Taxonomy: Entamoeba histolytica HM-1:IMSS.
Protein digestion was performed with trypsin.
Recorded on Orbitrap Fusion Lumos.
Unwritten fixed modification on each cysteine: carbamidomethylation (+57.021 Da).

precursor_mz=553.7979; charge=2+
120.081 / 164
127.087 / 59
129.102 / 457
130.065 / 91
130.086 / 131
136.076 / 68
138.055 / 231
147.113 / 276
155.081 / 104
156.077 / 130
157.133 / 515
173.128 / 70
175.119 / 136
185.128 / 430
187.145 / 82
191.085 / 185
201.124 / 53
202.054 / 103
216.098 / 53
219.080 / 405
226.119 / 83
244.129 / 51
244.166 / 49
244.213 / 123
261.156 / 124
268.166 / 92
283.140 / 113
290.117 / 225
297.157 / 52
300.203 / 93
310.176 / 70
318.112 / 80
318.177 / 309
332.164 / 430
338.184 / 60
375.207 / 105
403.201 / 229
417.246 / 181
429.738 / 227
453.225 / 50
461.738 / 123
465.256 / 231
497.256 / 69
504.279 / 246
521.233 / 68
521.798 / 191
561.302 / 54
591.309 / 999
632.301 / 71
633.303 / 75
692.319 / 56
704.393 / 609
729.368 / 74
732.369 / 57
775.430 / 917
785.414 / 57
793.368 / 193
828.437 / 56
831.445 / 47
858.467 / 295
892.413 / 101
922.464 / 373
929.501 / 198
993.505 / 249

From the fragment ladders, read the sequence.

Neutral mass 1105.581 Da (precursor m/z 553.7979, 2+).

Series: y; read from: C-terminus; start: water plus a proton (19.018):
y1 147.113: +128.095 = K
y2 261.156: +114.043 = N
y3 318.177: +57.021 = G
y4 417.246: +99.069 = V
y5 504.279: +87.033 = S
y6 591.309: +87.030 = S
y7 704.393: +113.084 = L/I
y8 775.430: +71.037 = A
y9 922.464: +147.034 = M(+15.99)
y10 993.505: +71.041 = A
Whole peptide (MH+) minus the last y ion: 113.08 = L/I

b ladder from the N-terminus, baseline proton = 1.007:
b2 185.128: +184.121 = maybe A + L/I; order not shown
b3 332.164: +147.036 = M(+15.99)
b4 403.201: +71.037 = A

Assigned peptide IAM[Oxidation]AISSVGNK, theoretical mass 1105.580 Da. Telling L from I takes more than these masses.

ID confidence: confident
Matched peaks: y1+ +K at 147.113, y2+ +N at 261.156, y3+ +G at 318.177, y4+ +V at 417.246, y5+ +S at 504.279, y6+ +S at 591.309, y7+ +I at 704.393, y8+ +A at 775.430, y9+ +M[Oxidation] at 922.464, y9++ at 461.738, y10+ +A at 993.505, y10++ at 497.256, b2+ +IA at 185.128, b3+ +M[Oxidation] at 332.164, b4+ +A at 403.201, y1-H2O+ at 129.102, y1-NH3+ at 130.086, y2-NH3+ at 244.129, y9-CH4SO+ at 858.467, y9-CH4SO++ at 429.738, y9-NH3++ at 453.225, y10-CH4SO+ at 929.501, y10-CH4SO++ at 465.256, b3-CH4SO+ at 268.166, a2+ at 157.133, a4+ at 375.207, parent-CH4SO++ at 521.798, IS-CO internal at 173.128, AM[Oxidation]-CO internal at 191.085, IS internal at 201.124, AM[Oxidation] internal at 219.080, AM[Oxidation]A internal at 290.117